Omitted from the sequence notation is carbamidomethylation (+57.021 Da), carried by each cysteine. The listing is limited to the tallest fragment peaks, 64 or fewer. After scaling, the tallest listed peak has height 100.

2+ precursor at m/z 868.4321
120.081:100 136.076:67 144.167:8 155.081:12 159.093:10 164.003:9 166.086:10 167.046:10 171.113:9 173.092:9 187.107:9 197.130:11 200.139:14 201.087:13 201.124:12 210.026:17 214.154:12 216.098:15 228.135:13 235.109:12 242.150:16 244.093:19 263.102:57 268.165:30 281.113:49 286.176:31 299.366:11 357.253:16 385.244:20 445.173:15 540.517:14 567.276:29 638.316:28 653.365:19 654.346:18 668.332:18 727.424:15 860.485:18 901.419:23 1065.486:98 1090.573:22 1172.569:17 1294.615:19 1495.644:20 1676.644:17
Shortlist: {"VSVVANTPSGPVEAFDF": "90%"}
Modifications: none
Chemical formula: C79H118N18O26
Precursor mass error: +1.8 ppm
From protein: Collagen alpha-3(VI) chain (COL6A3, P12111)
Location: 1887-1903
Protein's organism: Homo sapiens
Neutral mass: 1734.850 Da
Termini: one end was not made by the enzyme
Residues the ladder does not order: V1-S2, A5-T7, P8-F15
Annotation: 120.08 [imm F]; 1065.49 [y10]; 263.10 [y2-H2O]; 281.11 [y2]; 286.18 [b3]; 268.17 [b3-H2O]; 567.28 [internal PSGPVE]; 385.24 [b4]; 653.37 [b7-H2O]; 654.35 [b7-NH3]; 216.10 [internal NT]; 201.09 [internal EA]; 155.08 [internal GP]; 197.13 [internal PV]; 166.09 [y1]; 171.11 [internal VA]; 187.11 [b2]; 173.09 [internal EA-CO]

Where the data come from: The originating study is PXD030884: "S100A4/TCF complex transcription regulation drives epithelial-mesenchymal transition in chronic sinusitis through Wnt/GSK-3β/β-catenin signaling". This one is from Homo sapiens. Experimental condition: material: nasal mucosa tissue; clinical group: chronic rhinosinusitis. Enzyme used for proteolysis: trypsin. Note that the data were acquired on Q Exactive HF with HCD fragmentation.